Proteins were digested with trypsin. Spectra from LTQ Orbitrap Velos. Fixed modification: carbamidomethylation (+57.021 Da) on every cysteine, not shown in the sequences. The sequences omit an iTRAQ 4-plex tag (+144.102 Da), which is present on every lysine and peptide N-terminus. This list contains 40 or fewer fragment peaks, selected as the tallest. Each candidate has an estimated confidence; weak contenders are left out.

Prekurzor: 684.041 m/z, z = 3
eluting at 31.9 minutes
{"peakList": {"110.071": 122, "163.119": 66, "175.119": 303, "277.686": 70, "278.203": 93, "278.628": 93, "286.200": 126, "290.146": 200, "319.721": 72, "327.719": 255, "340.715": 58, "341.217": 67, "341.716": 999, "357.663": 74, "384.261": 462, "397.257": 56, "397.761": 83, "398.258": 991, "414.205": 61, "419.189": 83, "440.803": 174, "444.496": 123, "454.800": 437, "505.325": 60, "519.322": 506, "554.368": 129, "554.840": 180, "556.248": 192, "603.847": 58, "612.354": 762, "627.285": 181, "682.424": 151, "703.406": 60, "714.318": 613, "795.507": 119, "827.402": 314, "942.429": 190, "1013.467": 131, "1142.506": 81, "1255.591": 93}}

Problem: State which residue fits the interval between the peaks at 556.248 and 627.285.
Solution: The match is alanine (A): gap 71.037, residue mass 71.037.

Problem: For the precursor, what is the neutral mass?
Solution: In daltons, 2049.101, from (m/z − 1.00728) × 3.

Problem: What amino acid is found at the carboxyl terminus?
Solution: Arginine (R)

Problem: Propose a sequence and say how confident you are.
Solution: KHQLLEADISAHEDR [0.90]

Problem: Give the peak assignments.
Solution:
imm. H 110.07
y1 175.12
b2²⁺ 277.69
y4²⁺ 278.63
y2 290.15
b3²⁺ 341.72
y6²⁺ 357.66
b4²⁺ 398.26
y7²⁺ 414.21
y3 419.19
b5²⁺ 454.80
b6²⁺ 519.32
b2 554.37
b7²⁺ 554.84
y4 556.25
b8-NH3²⁺ 603.85
b8²⁺ 612.35
y5 627.29
b3 682.42
b10-H2O²⁺ 703.41
y6 714.32
b4 795.51
y7 827.40
y8 942.43
y9 1013.47
y10 1142.51
y11 1255.59